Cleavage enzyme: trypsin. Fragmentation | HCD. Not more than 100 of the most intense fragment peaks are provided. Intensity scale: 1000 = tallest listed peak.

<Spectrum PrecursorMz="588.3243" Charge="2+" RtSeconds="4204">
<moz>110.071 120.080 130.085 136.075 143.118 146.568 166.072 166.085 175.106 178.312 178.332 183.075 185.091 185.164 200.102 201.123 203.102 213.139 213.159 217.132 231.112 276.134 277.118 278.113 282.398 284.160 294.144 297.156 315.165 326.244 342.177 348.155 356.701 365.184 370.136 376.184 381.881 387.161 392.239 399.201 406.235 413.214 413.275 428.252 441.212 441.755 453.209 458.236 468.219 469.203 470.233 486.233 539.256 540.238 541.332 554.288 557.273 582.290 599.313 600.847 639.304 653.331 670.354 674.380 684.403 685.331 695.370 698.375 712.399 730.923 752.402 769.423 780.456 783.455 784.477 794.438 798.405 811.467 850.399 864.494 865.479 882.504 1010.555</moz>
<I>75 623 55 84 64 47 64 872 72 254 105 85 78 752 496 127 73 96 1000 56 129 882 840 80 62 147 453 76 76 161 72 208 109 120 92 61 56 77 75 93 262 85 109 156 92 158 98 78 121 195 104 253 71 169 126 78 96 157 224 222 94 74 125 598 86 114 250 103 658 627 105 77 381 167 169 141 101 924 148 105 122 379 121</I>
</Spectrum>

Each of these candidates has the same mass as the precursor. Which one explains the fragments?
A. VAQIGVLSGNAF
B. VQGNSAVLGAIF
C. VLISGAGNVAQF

Result: C, VLISGAGNVAQF.

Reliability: 99%
Peaks accounted for:
| m/z | ion |
|---|---|
| 213.159 | b2 |
| 811.467 | b9 |
| 276.134 | y2-H2O |
| 166.085 | y1 |
| 277.118 | y2-NH3 |
| 185.164 | a2 |
| 712.399 | b8 |
| 120.080 | immonium F |
| 200.102 | internal AQ |
| 294.144 | y2 |
| 882.504 | b10 |
| 695.370 | b8-NH3 |
| 348.155 | y3-NH3 |
| 326.244 | b3 |
| 850.399 | y9 |
| 794.438 | b9-NH3 |
| 201.123 | internal IS |
| 541.332 | b6 |
| 865.479 | b10-NH3 |
| 1010.555 | b11 |
| 365.184 | y3 |
| 413.275 | b4 |
| 864.494 | b10-H2O |
| 684.403 | a8 |
| 413.214 | internal NVAQ |
| 342.177 | internal AGNV |